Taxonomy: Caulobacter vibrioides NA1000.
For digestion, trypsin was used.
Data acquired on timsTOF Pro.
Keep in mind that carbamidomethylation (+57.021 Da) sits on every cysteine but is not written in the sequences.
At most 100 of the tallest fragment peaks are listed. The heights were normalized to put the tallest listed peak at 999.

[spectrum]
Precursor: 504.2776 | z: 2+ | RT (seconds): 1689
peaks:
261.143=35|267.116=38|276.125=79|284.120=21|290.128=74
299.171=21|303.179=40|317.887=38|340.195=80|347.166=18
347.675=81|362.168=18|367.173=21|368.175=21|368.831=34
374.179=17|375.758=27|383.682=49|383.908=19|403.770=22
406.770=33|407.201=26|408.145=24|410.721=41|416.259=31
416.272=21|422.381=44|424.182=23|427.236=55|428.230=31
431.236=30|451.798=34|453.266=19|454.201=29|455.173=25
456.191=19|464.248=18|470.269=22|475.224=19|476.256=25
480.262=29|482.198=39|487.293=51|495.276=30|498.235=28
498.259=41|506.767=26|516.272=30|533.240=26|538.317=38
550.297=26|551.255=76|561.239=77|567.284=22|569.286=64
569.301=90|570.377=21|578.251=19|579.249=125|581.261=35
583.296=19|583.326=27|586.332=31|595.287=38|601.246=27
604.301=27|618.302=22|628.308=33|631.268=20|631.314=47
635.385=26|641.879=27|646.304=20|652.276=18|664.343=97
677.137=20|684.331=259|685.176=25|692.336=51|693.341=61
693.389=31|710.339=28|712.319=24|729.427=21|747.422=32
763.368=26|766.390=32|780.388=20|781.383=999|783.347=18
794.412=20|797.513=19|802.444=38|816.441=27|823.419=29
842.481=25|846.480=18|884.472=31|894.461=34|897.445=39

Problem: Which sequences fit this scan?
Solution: {"ILPDAASHLA": "very strong"}

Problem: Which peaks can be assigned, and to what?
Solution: 340.195 = y3 +HLA | 427.236 = y4 +S | 498.259 = y5 +A | 569.301 = y6 +A | 684.331 = y7 +D | 781.383 = y8 +P | 894.461 = y9 +L | 480.262 = y5-H2O | 763.368 = y8-H2O | 495.276 = prec-H2O(2+) | 284.120 = internal PDA | 367.173 = internal AASH | 579.249 = internal PDAASH